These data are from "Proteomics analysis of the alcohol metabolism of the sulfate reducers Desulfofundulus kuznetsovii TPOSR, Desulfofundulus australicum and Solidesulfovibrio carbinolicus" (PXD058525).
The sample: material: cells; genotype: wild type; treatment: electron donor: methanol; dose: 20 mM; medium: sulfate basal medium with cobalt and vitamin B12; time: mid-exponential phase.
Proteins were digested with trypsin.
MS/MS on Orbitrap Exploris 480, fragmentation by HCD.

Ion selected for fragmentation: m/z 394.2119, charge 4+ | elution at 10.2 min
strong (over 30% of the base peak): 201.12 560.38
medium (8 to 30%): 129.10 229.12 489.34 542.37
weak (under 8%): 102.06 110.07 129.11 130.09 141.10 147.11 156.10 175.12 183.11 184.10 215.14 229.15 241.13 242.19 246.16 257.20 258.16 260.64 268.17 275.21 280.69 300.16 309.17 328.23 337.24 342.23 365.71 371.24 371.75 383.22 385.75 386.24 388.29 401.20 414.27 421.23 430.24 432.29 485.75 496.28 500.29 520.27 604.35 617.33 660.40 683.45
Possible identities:
#1 TRIESQELPHHAR [0.90]
Mods: none | Molecular formula: C66H108N24O21 | Error: +4.1 ppm | Backbone bonds with an ion: 10 of 12 | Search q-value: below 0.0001 | Measured neutral mass: 1572.818 Da | Residues whose order the peaks leave open: T1-R2, S5-Q6
Peak assignments:
mz,ion
309.17,y5²⁺
617.33,y5
383.22,y3
500.29,b4
241.13,b2-NH3
258.16,b2
485.75,y8-NH3²⁺
371.24,b3
520.27,y4
260.64,y4²⁺
102.06,immonium E
110.07,immonium H
175.12,y1
421.23,y7-H2O²⁺
246.16,y2
430.24,y7²⁺
129.11,immonium R
365.71,y6²⁺